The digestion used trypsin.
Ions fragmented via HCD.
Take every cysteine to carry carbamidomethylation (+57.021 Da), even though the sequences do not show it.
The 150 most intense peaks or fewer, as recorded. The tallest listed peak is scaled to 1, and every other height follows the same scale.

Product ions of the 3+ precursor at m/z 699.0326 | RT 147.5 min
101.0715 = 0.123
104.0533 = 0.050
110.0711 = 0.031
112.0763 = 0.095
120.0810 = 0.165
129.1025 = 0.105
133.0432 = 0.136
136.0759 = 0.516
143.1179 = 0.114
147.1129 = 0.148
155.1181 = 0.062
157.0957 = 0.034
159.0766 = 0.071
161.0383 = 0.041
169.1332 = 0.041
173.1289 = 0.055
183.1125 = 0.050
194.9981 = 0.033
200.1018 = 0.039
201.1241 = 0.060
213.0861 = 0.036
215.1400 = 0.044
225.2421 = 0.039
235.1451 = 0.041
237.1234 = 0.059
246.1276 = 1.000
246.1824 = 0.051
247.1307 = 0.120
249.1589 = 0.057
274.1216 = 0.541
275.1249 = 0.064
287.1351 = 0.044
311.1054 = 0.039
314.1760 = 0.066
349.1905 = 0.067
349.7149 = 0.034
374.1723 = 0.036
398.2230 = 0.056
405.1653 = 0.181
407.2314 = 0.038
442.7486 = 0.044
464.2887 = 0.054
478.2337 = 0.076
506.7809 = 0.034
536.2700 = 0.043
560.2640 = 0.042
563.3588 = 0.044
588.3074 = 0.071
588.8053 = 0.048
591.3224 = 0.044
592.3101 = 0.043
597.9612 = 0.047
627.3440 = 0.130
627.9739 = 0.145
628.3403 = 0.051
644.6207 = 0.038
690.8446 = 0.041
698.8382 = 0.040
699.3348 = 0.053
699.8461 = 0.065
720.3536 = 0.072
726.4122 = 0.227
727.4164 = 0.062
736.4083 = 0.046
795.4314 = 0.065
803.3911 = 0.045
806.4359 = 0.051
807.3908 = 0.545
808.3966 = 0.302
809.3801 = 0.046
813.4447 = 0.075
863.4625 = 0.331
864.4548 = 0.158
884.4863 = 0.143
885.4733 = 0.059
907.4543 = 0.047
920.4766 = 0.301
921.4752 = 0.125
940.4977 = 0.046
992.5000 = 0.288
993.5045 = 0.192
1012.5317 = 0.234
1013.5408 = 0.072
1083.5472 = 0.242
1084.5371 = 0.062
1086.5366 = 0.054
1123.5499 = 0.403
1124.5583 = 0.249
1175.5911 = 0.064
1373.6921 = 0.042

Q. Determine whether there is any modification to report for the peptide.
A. Yes. Present: acetylation on the N-terminus.

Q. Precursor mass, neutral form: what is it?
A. 2094.076 Da, where the mass equals 3 times (m/z − 1.00728).

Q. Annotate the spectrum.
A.
imm(Q): 101.0715
imm(M): 104.0533
y(1)-H2O: 129.1025
imm(Y): 136.0759
y(1): 147.1129
y(2)-NH3: 201.1241
int SAQ: 287.1351
b(5)++: 314.1760
y(3): 349.1905
int IEM: 374.1723
b(7)-H2O++: 398.2230
b(7)++: 407.2314
b(8)++: 442.7486
y(4): 478.2337
b(9)++: 506.7809
b(10)++: 588.3074
b(10)++ iso1: 588.8053
y(5): 591.3224
b(5): 627.3440
y(6): 720.3536
b(6): 726.4122
b(6) iso1: 727.4164
b(7)-H2O: 795.4314
y(7): 807.3908
y(7) iso1: 808.3966
b(7): 813.4447
b(8): 884.4863
y(8): 920.4766
y(8) iso1: 921.4752
b(9): 1012.5317
b(9) iso1: 1013.5408
y(9): 1083.5472
b(10): 1175.5911

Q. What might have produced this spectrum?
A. (ac)-AKQEKVSAQYLSEIEMAK
Confidence in the match: 0.95

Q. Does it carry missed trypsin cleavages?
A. The chain stayed uncut after K2 and K5, which makes 2.

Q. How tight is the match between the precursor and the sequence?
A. Theory gives m/z 699.0295; the error is then +4.4 ppm.

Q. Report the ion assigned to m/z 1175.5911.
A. The signal at m/z 1175.5911 is annotated b(10): the first 10 residues (AKQEKVSAQY), charge 1+.